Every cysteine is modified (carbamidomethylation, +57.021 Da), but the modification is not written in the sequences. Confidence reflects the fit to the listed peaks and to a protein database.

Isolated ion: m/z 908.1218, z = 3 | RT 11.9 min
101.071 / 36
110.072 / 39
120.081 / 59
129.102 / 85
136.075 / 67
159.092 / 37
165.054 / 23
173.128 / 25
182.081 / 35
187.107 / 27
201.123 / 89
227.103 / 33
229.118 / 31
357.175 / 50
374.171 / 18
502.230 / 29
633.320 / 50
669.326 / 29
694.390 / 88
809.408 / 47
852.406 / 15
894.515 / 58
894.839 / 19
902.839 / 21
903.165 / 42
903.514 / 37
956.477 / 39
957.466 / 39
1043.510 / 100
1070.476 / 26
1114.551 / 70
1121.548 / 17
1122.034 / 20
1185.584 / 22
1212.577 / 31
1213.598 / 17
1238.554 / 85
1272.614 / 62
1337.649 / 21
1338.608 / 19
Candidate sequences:
  DIQWCPRNPAVLSAASFDGRISVY [near certain, 99%]
Chemical formula: C121H184N34O36S; Measured neutral mass: 2721.344 Da
What each peak is: 101.071 immonium Q | 120.081 immonium F | 136.075 immonium Y | 159.092 immonium W | 182.081 y1 | 187.107 int(SV) | 201.123 a2 | 229.118 b2 | 357.175 b3 | 669.326 b11++ | 694.390 y6 | 809.408 y7 | 956.477 y8 | 957.466 b17++ | 1043.510 y9 | 1070.476 b8 | 1114.551 y10 | 1121.548 b20++ | 1185.584 y11 | 1212.577 b22-H2O++ | 1238.554 b10 | 1272.614 y12 | 1337.649 b11

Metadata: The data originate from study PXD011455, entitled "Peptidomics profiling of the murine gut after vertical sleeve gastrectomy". Sample origin: Mus musculus. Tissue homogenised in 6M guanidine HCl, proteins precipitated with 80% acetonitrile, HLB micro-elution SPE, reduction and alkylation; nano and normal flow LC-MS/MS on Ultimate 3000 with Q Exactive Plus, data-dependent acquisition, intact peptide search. Conditions of this sample: extract: 80% acetonitrile supernatant, HLB solid phase extraction, reduced and alkylated peptides. The peptides were measured without protease digestion.